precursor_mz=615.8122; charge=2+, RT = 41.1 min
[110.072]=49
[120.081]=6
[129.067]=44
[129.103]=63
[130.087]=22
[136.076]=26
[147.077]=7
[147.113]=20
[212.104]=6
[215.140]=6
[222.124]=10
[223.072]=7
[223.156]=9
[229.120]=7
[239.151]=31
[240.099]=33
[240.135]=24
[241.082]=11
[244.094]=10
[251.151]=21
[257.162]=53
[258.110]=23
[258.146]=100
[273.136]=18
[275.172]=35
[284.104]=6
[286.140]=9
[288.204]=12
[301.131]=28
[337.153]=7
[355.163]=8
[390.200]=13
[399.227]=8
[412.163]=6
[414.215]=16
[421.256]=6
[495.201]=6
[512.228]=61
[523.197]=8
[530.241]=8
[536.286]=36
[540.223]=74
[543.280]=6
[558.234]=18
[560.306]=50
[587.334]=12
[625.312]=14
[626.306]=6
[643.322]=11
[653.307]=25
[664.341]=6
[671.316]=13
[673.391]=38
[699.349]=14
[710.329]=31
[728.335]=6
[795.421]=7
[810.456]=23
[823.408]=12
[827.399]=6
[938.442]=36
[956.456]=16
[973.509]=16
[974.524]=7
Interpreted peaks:
147.113  y_1 +K
275.172  y_2 +Q
390.200  y_3 +D
560.306  y_5 +GL
673.391  y_6 +L
810.456  y_7 +H
973.509  y_8 +Y
258.110  b_2 +EQ
558.234  b_4 +YH
671.316  b_5 +L
728.335  b_6 +G
956.456  b_8 +LD
129.103  y_1-H2O
130.087  y_1-NH3
257.162  y_2-H2O
258.146  y_2-NH3
543.280  y_5-NH3
240.099  b_2-H2O
241.082  b_2-NH3
540.223  b_4-H2O
653.307  b_5-H2O
710.329  b_6-H2O
823.408  b_7-H2O
938.442  b_8-H2O
530.241  a_4
643.322  a_5
223.156  internal HL-CO
229.120  internal LD
244.094  internal DQ
251.151  internal HL
273.136  internal YH-CO
286.140  internal GLD
301.131  internal YH
399.227  internal LGLD
414.215  internal YHL
421.256  internal HLGL
110.072  imm. H
136.076  imm. Y
Candidates, best first:
- EQYHLGLDQK (prob. 99%)
Elemental formula: C54H83N15O18
Monoisotopic mass: 1229.6041 Da
Error: +4.7 ppm
Matched intensity: 73%
Bond coverage: 8 of 9
Neutral mass: 1229.610 Da
Order not shown by the fragments: E1-Q2

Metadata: Sample species: Homo sapiens. Fragmented using HCD.